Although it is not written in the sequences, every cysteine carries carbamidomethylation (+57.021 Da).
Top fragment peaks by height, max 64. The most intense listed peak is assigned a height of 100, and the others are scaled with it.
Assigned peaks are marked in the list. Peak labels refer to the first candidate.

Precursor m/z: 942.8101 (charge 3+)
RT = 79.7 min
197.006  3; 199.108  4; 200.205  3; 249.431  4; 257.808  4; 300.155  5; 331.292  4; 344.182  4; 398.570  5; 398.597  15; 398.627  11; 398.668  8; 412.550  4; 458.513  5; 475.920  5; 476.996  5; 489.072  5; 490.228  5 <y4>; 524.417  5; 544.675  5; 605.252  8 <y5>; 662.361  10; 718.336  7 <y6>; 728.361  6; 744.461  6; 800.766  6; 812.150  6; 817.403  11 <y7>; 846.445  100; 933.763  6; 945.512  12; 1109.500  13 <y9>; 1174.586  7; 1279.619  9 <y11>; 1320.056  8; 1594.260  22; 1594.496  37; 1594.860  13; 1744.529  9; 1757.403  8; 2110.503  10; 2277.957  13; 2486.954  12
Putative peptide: LIPLSQTSNSTYIEGIYEVIDNDNK
Certainty: 90%
Mods: none; Elemental formula: C124H196N30O45; Calculated mass: 2825.3971 Da; Precursor error: +4.0 ppm; Backbone bonds with an ion: 6 of 24; Protein match: Ras-associating domain-containing protein (A0A3Q0KLT4); Neutral mass: 2825.408 Da

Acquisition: The sample under study is from Schistosoma mansoni. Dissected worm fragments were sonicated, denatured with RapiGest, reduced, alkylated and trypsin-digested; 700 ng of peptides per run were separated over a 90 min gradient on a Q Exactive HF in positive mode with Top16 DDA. The enzyme used for digestion was trypsin. Mass spectrometer: Q Exactive HF.